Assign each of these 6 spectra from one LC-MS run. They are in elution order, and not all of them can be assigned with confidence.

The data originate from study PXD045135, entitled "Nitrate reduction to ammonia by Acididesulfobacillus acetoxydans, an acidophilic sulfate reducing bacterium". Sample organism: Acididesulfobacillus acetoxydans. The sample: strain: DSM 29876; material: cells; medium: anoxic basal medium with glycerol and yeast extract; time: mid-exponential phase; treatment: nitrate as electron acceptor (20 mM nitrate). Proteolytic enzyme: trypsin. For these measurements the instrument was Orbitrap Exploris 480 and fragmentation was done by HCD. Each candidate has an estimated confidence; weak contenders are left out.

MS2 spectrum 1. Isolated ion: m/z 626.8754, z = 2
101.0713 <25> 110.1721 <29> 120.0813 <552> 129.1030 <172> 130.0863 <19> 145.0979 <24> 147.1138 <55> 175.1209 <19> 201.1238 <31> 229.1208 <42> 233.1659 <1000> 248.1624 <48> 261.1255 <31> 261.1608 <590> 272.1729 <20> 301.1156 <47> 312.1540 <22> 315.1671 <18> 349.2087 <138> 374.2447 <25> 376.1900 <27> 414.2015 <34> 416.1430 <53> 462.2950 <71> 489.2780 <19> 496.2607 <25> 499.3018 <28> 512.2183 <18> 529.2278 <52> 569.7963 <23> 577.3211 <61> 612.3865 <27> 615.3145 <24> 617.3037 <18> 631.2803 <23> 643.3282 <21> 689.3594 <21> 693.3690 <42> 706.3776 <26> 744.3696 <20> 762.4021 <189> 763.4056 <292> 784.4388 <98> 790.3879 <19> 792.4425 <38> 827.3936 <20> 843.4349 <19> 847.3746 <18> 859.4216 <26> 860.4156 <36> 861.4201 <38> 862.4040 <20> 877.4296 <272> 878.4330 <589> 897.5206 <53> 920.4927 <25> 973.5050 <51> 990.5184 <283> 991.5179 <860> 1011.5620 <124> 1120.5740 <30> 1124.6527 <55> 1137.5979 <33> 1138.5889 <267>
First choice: KLNLGDIGGIPR [fairly confident, 90%]
Mods: none
Monoisotopic mass: 1251.7299 Da
Error: +5.0 ppm
Intensity explained: 6%
Protein match: Hydroxylamine reductase (hcp, A0A8S0W699)
What each peak is:
101.0713 <25>(?) 110.1721 <29>(?) 120.0813 <552>(?) 129.1030 <172>(?) 130.0863 <19>(?) 145.0979 <24>(?) 147.1138 <55>(?) 175.1209 <19>(y1) 201.1238 <31>(?) 229.1208 <42>(?) 233.1659 <1000>(?) 248.1624 <48>(?) 261.1255 <31>(?) 261.1608 <590>(?) 272.1729 <20>(y2) 301.1156 <47>(?) 312.1540 <22>(?) 315.1671 <18>(?) 349.2087 <138>(?) 374.2447 <25>(?) 376.1900 <27>(?) 414.2015 <34>(?) 416.1430 <53>(?) 462.2950 <71>(?) 489.2780 <19>(?) 496.2607 <25>(?) 499.3018 <28>(y5) 512.2183 <18>(?) 529.2278 <52>(?) 569.7963 <23>(?) 577.3211 <61>(?) 612.3865 <27>(y6) 615.3145 <24>(?) 617.3037 <18>(?) 631.2803 <23>(?) 643.3282 <21>(?) 689.3594 <21>(?) 693.3690 <42>(?) 706.3776 <26>(?) 744.3696 <20>(?) 762.4021 <189>(?) 763.4056 <292>(?) 784.4388 <98>(y8) 790.3879 <19>(?) 792.4425 <38>(?) 827.3936 <20>(?) 843.4349 <19>(?) 847.3746 <18>(?) 859.4216 <26>(?) 860.4156 <36>(?) 861.4201 <38>(?) 862.4040 <20>(?) 877.4296 <272>(?) 878.4330 <589>(?) 897.5206 <53>(y9) 920.4927 <25>(?) 973.5050 <51>(?) 990.5184 <283>(?) 991.5179 <860>(?) 1011.5620 <124>(y10) 1120.5740 <30>(?) 1124.6527 <55>(y11) 1137.5979 <33>(?) 1138.5889 <267>(?)

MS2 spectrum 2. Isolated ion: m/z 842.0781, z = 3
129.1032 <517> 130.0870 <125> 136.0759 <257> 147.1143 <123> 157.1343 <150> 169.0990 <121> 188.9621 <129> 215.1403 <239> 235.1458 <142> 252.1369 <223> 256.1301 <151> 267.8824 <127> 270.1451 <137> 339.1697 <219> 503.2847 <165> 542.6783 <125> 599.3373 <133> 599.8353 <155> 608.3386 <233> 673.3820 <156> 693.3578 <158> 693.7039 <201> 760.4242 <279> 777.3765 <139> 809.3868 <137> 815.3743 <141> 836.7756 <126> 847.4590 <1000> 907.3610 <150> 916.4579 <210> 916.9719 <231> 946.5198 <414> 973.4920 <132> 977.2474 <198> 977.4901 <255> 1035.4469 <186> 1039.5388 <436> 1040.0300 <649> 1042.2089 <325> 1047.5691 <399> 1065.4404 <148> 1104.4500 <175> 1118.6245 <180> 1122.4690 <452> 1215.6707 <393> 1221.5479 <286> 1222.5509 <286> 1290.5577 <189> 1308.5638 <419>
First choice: MTSTHYADASGVSPATVSSAVDQIK at M+1 [confident, 99%]
Mods: none
Monoisotopic mass: 2522.1959 Da
Intensity explained: 61%
Protein match: Peptidase S11 D-alanyl-D-alanine carboxypeptidase 1 (DEACI_0303, A0A8S0X190)
What each peak is:
129.1032 <517>(y1-H2O) 130.0870 <125>(y1-NH3) 136.0759 <257>(imm. Y) 147.1143 <123>(y1) 157.1343 <150>(?) 169.0990 <121>(int. PA) 188.9621 <129>(?) 215.1403 <239>(?) 235.1458 <142>(?) 252.1369 <223>(int. PAT-H2O) 256.1301 <151>(int. SPA) 267.8824 <127>(?) 270.1451 <137>(int. PAT) 339.1697 <219>(?) 503.2847 <165>(y4) 542.6783 <125>(?) 599.3373 <133>(y12-H2O++) 599.8353 <155>(y12-NH3++) 608.3386 <233>(y12++) 673.3820 <156>(y6) 693.3578 <158>(?) 693.7039 <201>(?) 760.4242 <279>(y7) 777.3765 <139>(?) 809.3868 <137>(?) 815.3743 <141>(?) 836.7756 <126>(?) 847.4590 <1000>(y8) 907.3610 <150>(b8) 916.4579 <210>(?) 916.9719 <231>(?) 946.5198 <414>(y9) 973.4920 <132>(?) 977.2474 <198>(?) 977.4901 <255>(?) 1035.4469 <186>(?) 1039.5388 <436>(?) 1040.0300 <649>(?) 1042.2089 <325>(?) 1047.5691 <399>(y10) 1065.4404 <148>(b10) 1104.4500 <175>(b11-H2O) 1118.6245 <180>(y11) 1122.4690 <452>(b11) 1215.6707 <393>(y12) 1221.5479 <286>(b12) 1222.5509 <286>(b12 isotope) 1290.5577 <189>(b13-H2O) 1308.5638 <419>(b13)

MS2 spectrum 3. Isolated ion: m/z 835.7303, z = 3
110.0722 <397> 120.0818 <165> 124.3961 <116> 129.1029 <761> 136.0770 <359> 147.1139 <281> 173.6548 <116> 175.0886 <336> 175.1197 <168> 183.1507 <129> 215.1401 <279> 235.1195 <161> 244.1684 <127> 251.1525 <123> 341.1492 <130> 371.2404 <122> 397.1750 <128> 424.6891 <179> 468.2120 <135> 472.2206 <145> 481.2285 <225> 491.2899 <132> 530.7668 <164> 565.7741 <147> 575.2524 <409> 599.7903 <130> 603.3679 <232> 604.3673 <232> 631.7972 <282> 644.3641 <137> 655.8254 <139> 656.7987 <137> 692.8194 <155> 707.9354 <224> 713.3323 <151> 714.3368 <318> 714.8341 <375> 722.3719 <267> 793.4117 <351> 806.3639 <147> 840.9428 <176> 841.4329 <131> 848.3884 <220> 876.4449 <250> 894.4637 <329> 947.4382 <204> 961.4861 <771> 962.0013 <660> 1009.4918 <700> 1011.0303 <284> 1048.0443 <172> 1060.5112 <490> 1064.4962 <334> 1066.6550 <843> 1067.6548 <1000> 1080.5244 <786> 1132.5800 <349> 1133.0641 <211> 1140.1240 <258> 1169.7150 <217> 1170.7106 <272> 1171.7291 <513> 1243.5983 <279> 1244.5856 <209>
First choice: IPENPHDSAVW[Oxidation]YADTAAEFEVK [tentative, 40%]
What each peak is:
110.0722 <397>(imm. H) 120.0818 <165>(imm. F) 124.3961 <116>(?) 129.1029 <761>(y1-H2O) 136.0770 <359>(imm. Y) 147.1139 <281>(y1) 173.6548 <116>(?) 175.0886 <336>(?) 175.1197 <168>(?) 183.1507 <129>(a2) 215.1401 <279>(?) 235.1195 <161>(?) 244.1684 <127>(?) 251.1525 <123>(?) 341.1492 <130>(int. PEN) 371.2404 <122>(?) 397.1750 <128>(?) 424.6891 <179>(?) 468.2120 <135>(?) 472.2206 <145>(b9-H2O++) 481.2285 <225>(b9++) 491.2899 <132>(?) 530.7668 <164>(b10++) 565.7741 <147>(?) 575.2524 <409>(?) 599.7903 <130>(?) 603.3679 <232>(?) 604.3673 <232>(?) 631.7972 <282>(b11++) 644.3641 <137>(?) 655.8254 <139>(?) 656.7987 <137>(?) 692.8194 <155>(?) 707.9354 <224>(?) 713.3323 <151>(b12++) 714.3368 <318>(y12-H2O++) 714.8341 <375>(y12-NH3++) 722.3719 <267>(y6) 793.4117 <351>(y7) 806.3639 <147>(b14++) 840.9428 <176>(?) 841.4329 <131>(?) 848.3884 <220>(b15-NH3++) 876.4449 <250>(y8-H2O) 894.4637 <329>(y8) 947.4382 <204>(?) 961.4861 <771>(?) 962.0013 <660>(?) 1009.4918 <700>(y9) 1011.0303 <284>(?) 1048.0443 <172>(?) 1060.5112 <490>(b10) 1064.4962 <334>(?) 1066.6550 <843>(?) 1067.6548 <1000>(?) 1080.5244 <786>(y10) 1132.5800 <349>(?) 1133.0641 <211>(?) 1140.1240 <258>(?) 1169.7150 <217>(?) 1170.7106 <272>(?) 1171.7291 <513>(?) 1243.5983 <279>(y11) 1244.5856 <209>(b11-H2O)

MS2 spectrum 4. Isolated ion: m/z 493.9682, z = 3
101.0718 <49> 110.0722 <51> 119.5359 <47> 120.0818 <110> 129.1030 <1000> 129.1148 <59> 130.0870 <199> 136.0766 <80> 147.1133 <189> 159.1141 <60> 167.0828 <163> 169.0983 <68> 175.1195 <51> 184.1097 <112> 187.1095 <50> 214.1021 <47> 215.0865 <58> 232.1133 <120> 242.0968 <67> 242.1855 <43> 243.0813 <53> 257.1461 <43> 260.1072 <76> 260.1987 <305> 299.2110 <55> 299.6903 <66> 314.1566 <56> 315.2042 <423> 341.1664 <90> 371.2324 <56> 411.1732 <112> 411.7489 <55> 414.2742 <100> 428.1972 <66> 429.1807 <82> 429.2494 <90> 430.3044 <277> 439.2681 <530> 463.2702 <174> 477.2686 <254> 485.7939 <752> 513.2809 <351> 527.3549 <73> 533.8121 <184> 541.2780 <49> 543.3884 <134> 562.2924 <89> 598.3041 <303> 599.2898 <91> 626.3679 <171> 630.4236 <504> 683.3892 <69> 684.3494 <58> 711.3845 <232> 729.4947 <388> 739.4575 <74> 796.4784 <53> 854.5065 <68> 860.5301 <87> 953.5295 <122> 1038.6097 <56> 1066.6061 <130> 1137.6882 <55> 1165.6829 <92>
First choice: LRQDILT[Dehydrated]MLVPAK [fairly confident, 90%]
Mods: dehydration on T7
Monoisotopic mass: 1478.8643 Da
Error: +12.5 ppm
Intensity explained: 37%
Protein match: 1-deoxy-D-xylulose-5-phosphate synthase (DEACI_0331, A0A8S0WKY8)
What each peak is:
101.0718 <49>(imm. Q) 110.0722 <51>(?) 119.5359 <47>(?) 120.0818 <110>(?) 129.1030 <1000>(y1-H2O) 129.1148 <59>(imm. R) 130.0870 <199>(y1-NH3) 136.0766 <80>(?) 147.1133 <189>(y1) 159.1141 <60>(?) 167.0828 <163>(?) 169.0983 <68>(?) 175.1195 <51>(?) 184.1097 <112>(?) 187.1095 <50>(?) 214.1021 <47>(?) 215.0865 <58>(?) 232.1133 <120>(?) 242.0968 <67>(?) 242.1855 <43>(?) 243.0813 <53>(?) 257.1461 <43>(b4++) 260.1072 <76>(?) 260.1987 <305>(?) 299.2110 <55>(?) 299.6903 <66>(?) 314.1566 <56>(?) 315.2042 <423>(y3) 341.1664 <90>(?) 371.2324 <56>(?) 411.1732 <112>(?) 411.7489 <55>(b7++) 414.2742 <100>(y4) 428.1972 <66>(?) 429.1807 <82>(?) 429.2494 <90>(?) 430.3044 <277>(?) 439.2681 <530>(?) 463.2702 <174>(?) 477.2686 <254>(b8++) 485.7939 <752>(?) 513.2809 <351>(b4) 527.3549 <73>(y5) 533.8121 <184>(b9++) 541.2780 <49>(?) 543.3884 <134>(?) 562.2924 <89>(?) 598.3041 <303>(?) 599.2898 <91>(?) 626.3679 <171>(b5) 630.4236 <504>(?) 683.3892 <69>(?) 684.3494 <58>(?) 711.3845 <232>(?) 729.4947 <388>(?) 739.4575 <74>(b6) 796.4784 <53>(?) 854.5065 <68>(?) 860.5301 <87>(?) 953.5295 <122>(b8) 1038.6097 <56>(?) 1066.6061 <130>(b9) 1137.6882 <55>(a10) 1165.6829 <92>(b10)

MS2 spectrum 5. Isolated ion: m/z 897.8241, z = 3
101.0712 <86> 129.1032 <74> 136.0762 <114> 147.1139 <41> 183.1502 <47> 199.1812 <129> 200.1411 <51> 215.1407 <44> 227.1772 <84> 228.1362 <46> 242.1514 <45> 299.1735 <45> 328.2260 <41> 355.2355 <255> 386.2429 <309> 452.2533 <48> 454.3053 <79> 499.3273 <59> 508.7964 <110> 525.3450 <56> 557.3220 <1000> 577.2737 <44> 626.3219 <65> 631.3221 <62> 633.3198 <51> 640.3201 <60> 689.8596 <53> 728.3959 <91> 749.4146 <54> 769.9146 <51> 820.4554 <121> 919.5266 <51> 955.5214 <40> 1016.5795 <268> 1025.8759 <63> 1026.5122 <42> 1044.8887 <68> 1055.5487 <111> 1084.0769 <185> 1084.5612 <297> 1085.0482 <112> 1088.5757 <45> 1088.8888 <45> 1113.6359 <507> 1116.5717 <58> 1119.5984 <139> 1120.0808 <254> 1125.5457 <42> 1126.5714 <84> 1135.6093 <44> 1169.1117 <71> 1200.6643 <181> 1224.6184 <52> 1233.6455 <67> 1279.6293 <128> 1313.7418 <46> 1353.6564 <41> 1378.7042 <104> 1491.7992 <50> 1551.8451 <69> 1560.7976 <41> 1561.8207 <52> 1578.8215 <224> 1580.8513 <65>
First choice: LIQVAGPAGEGTYVLSPPVASYLPAAK + a sodium ion in place of a proton (+21.982 Da) (site open) [fairly confident, 90%]
Protein match: Leu/Ile/Val-binding protein family signature (DEACI_1620, A0A8S0XWE0)
What each peak is:
101.0712 <86>(imm. Q) 129.1032 <74>(y1-H2O) 136.0762 <114>(imm. Y) 147.1139 <41>(y1) 183.1502 <47>(?) 199.1812 <129>(a2) 200.1411 <51>(y2-H2O) 215.1407 <44>(?) 227.1772 <84>(b2) 228.1362 <46>(int. QV) 242.1514 <45>(int. IQ) 299.1735 <45>(int. QVA) 328.2260 <41>(?) 355.2355 <255>(b3) 386.2429 <309>(y4) 452.2533 <48>(int. PPVAS) 454.3053 <79>(b4) 499.3273 <59>(y5) 508.7964 <110>(y10++) 525.3450 <56>(b5) 557.3220 <1000>(y11++) 577.2737 <44>(?) 626.3219 <65>(?) 631.3221 <62>(?) 633.3198 <51>(?) 640.3201 <60>(?) 689.8596 <53>(?) 728.3959 <91>(?) 749.4146 <54>(y7) 769.9146 <51>(?) 820.4554 <121>(y8) 919.5266 <51>(y9) 955.5214 <40>(?) 1016.5795 <268>(y10) 1025.8759 <63>(?) 1026.5122 <42>(?) 1044.8887 <68>(?) 1055.5487 <111>(y21++) 1084.0769 <185>(y22++) 1084.5612 <297>(?) 1085.0482 <112>(?) 1088.5757 <45>(a12) 1088.8888 <45>(?) 1113.6359 <507>(y11) 1116.5717 <58>(b12) 1119.5984 <139>(?) 1120.0808 <254>(?) 1125.5457 <42>(?) 1126.5714 <84>(?) 1135.6093 <44>(?) 1169.1117 <71>(y24++) 1200.6643 <181>(y12) 1224.6184 <52>(y25-NH3++) 1233.6455 <67>(?) 1279.6293 <128>(b13) 1313.7418 <46>(y13) 1353.6564 <41>(?) 1378.7042 <104>(b14) 1491.7992 <50>(b15) 1551.8451 <69>(?) 1560.7976 <41>(b16-H2O) 1561.8207 <52>(?) 1578.8215 <224>(b16) 1580.8513 <65>(?)

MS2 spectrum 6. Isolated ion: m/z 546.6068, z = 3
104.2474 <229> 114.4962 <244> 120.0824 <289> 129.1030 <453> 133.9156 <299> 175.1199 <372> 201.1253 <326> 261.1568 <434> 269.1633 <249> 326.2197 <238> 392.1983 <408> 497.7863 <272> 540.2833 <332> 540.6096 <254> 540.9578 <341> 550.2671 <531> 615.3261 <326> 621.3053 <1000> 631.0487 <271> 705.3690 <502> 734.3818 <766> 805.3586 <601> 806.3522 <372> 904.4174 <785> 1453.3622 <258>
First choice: GGNPSALDAVIASAMGGK with a sodium ion in place of a proton (+21.982 Da); the site is not settled [tentative, 40%]
What each peak is:
104.2474 <229>(?) 114.4962 <244>(?) 120.0824 <289>(?) 129.1030 <453>(y1-H2O) 133.9156 <299>(?) 175.1199 <372>(?) 201.1253 <326>(?) 261.1568 <434>(y3) 269.1633 <249>(?) 326.2197 <238>(?) 392.1983 <408>(y4) 497.7863 <272>(?) 540.2833 <332>(?) 540.6096 <254>(?) 540.9578 <341>(?) 550.2671 <531>(y6) 615.3261 <326>(?) 621.3053 <1000>(y7) 631.0487 <271>(?) 705.3690 <502>(?) 734.3818 <766>(?) 805.3586 <601>(?) 806.3522 <372>(?) 904.4174 <785>(b10) 1453.3622 <258>(?)